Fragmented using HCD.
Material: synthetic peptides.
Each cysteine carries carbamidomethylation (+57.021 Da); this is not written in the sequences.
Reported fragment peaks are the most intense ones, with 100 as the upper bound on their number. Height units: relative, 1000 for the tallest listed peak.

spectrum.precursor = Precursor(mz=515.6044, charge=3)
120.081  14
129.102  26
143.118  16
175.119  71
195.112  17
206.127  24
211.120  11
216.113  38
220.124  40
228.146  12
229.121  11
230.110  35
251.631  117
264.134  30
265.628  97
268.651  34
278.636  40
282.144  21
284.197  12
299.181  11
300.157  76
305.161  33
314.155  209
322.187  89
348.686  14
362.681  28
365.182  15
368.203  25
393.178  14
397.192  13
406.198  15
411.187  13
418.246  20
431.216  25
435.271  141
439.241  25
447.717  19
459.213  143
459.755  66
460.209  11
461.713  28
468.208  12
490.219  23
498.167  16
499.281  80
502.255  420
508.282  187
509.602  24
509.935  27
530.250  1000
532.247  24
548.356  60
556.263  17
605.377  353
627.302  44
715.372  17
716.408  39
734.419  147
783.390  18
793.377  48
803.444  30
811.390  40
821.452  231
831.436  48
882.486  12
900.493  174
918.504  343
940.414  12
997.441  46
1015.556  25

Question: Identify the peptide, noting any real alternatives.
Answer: ARACAPPSEGLLFR
Match confidence: near certain, 99%

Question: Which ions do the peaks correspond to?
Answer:
m/z 530.250: b5
m/z 502.255: a5
m/z 605.377: y5
m/z 918.504: y8
m/z 821.452: y7
m/z 314.155: b6 2+
m/z 508.282: y9 2+
m/z 900.493: y8-H2O
m/z 734.419: y6
m/z 459.213: b4
m/z 435.271: y3
m/z 265.628: b5 2+
m/z 322.187: y2
m/z 499.281: y9-H2O 2+
m/z 300.157: int EGL
m/z 175.119: y1
m/z 459.755: y8 2+
m/z 548.356: y4
m/z 793.377: b8-H2O
m/z 627.302: b6
m/z 811.390: b8
m/z 716.408: y6-H2O
m/z 230.110: b4 2+
m/z 305.161: y2-NH3
m/z 803.444: y7-H2O
m/z 264.134: int PPS-H2O
m/z 461.713: b9-H2O 2+
m/z 362.681: b7 2+
m/z 509.935: parent-NH3 3+
m/z 1015.556: y9
m/z 431.216: a4
m/z 509.602: parent-H2O 3+
m/z 282.144: int PPS
m/z 418.246: y3-NH3
m/z 783.390: a8
m/z 195.112: int PP
m/z 406.198: b8 2+
m/z 120.081: imm F
m/z 411.187: int PPSE
m/z 397.192: b8-H2O 2+
m/z 284.197: int GLL
m/z 468.208: int PPSEG
m/z 228.146: b2
m/z 211.120: b2-NH3
m/z 299.181: b3

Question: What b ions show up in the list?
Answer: b2, b3, b4, b5, b6, b7 and b8.

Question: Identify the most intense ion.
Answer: m/z 530.250, ion b5, the first 5 residues (ARACA), charge 1+.